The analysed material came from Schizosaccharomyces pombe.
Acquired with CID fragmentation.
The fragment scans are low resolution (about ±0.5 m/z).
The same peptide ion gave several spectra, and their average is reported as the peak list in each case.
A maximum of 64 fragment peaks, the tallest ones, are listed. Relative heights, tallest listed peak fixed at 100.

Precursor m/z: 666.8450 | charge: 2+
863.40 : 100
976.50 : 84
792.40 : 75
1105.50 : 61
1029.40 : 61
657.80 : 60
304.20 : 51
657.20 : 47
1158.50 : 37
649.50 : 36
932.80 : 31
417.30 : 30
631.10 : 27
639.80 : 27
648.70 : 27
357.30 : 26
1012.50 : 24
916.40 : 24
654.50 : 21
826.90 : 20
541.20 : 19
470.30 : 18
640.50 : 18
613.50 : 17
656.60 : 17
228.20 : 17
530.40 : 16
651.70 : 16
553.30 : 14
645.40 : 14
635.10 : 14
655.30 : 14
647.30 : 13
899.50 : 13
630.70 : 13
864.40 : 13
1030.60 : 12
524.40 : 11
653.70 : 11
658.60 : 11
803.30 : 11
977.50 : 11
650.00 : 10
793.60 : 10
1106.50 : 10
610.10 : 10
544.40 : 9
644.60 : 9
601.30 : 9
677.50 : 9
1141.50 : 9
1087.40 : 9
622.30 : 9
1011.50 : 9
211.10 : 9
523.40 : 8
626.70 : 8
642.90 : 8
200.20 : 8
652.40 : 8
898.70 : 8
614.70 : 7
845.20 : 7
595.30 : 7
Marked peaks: y2 +ER 304.20; y3 +L 417.30; y4 +I 530.40; y5 +M[Oxidation] 677.50; y6 +D 792.40; y7 +A 863.40; y8 +L 976.50; y9 +E 1105.50; y9^2+ 553.30; y10^2+ +L 610.10; b2 +NL 228.20; b3 +E 357.30; b4 +L 470.30; b5 +A 541.20; b7 +DM[Oxidation] 803.30; b8 +I 916.40; b9 +L 1029.40; b10 +E 1158.50; y7-H2O 845.20; b2-NH3 211.10; b5-H2O 523.40; b8-NH3 899.50; b9-H2O 1011.50; b9-NH3 1012.50; b10-NH3 1141.50; a2 200.20; p-H2O^2+ 657.80; y6 isotope 793.60; y7 isotope 864.40; y8 isotope 977.50; b9 isotope 1030.60; y9 isotope 1106.50
Sequences that fit:
#1 NLELADM[Oxidation]ILER | confident
Modifications: oxidation on M7; Molecular formula: C56H97N15O20S; Calculated mass: 1331.6755 Da; Backbone bonds with an ion: 10 of 10; Protein: Endocytosis protein end4 (end4, Q9P6L5); Position in protein: 540-550; Stretches of unproven order: none